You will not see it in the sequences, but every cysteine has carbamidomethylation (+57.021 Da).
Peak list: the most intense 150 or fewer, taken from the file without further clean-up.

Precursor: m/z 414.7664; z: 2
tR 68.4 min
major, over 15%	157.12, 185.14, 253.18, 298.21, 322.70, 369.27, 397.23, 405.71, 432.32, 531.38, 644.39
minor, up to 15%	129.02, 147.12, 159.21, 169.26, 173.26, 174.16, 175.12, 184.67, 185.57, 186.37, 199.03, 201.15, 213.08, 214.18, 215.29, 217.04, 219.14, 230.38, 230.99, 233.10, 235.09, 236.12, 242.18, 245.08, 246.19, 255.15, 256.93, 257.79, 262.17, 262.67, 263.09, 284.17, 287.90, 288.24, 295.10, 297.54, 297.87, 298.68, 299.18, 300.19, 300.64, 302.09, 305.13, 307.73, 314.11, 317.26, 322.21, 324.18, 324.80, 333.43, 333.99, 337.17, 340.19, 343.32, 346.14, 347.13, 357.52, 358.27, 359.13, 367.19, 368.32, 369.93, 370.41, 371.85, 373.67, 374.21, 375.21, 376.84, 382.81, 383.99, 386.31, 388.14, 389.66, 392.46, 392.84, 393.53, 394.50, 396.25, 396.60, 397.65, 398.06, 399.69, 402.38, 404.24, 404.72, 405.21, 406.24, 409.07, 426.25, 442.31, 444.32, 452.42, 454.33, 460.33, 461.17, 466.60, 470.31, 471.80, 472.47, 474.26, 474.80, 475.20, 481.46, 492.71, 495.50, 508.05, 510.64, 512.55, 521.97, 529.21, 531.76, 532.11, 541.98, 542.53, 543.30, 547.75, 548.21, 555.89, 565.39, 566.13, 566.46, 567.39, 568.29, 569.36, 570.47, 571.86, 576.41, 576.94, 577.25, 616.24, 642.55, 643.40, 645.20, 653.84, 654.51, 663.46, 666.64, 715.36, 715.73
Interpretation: LAIVGLSR
Reliability: 0.99
Precursor error: -5.6 ppm; Explained intensity: 64%; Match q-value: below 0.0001; Species: Prymnesium parvum; Measured neutral mass: 827.518 Da
Fragment ions: 432.32: y4+, 644.39: y6+, 531.38: y5+, 397.23: b4+, 185.14: b2+, 298.21: b3+, 322.70: y6++, 369.27: a4+, 405.71: precursor-H2O++, 157.12: a2+ or y1-H2O+, 262.17: y2+, 375.21: y3+, 454.33: b5+, 567.39: b6+, 715.36: y7+, 175.12: y1+, 645.20: y6+ 13C, 568.29: b6+ 13C

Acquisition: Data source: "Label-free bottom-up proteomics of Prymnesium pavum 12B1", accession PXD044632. Sample: Prymnesium parvum. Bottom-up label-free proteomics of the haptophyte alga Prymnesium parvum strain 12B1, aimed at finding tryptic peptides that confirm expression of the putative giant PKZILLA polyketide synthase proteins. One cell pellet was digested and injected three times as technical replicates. Cleavage enzyme: trypsin. How were the spectra acquired? On Orbitrap Fusion, using CID. Fragment m/z values are accurate only to about 0.5.